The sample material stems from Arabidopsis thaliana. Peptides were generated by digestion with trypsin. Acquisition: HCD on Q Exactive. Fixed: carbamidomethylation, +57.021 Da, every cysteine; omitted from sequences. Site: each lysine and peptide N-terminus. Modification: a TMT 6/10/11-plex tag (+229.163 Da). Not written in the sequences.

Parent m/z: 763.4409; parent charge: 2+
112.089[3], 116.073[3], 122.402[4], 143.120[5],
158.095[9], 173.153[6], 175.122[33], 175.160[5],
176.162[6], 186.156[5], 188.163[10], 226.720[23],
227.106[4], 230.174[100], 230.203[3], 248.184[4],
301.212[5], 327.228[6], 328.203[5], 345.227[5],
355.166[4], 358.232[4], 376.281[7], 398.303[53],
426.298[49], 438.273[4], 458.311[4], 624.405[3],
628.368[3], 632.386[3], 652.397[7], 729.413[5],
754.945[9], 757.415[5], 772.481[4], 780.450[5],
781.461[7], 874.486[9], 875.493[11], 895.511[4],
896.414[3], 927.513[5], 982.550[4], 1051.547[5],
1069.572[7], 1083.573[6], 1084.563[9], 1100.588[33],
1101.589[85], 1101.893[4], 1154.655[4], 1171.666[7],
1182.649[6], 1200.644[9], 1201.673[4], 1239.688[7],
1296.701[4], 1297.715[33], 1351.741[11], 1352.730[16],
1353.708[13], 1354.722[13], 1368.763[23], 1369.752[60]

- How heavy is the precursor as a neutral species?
  Evaluating 2 × (m/z − 1.00728) gives 1524.867 Da.

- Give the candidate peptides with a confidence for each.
  PVPEQNSSLGLR (99%)

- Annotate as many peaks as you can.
  230.174	tag ion
398.303	a2
426.298	b2
175.122	y1
1100.588	y10
158.095	y1-NH3
874.486	y8
652.397	b4
327.228	b1
1083.573	y10-NH3
328.203	y3-NH3
780.450	b5
345.227	y3
1051.547	b8-NH3
355.166	PEQ internal
458.311	y4
632.386	y6
624.405	a4
112.089	immonium R-NH3

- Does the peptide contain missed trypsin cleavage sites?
  Count: 0.

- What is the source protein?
  Monosaccharide-sensing protein 1 (MSSP1, Q96290), residues 271 to 282.

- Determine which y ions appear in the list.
  y1, y3, y4, y6, y8 and y10.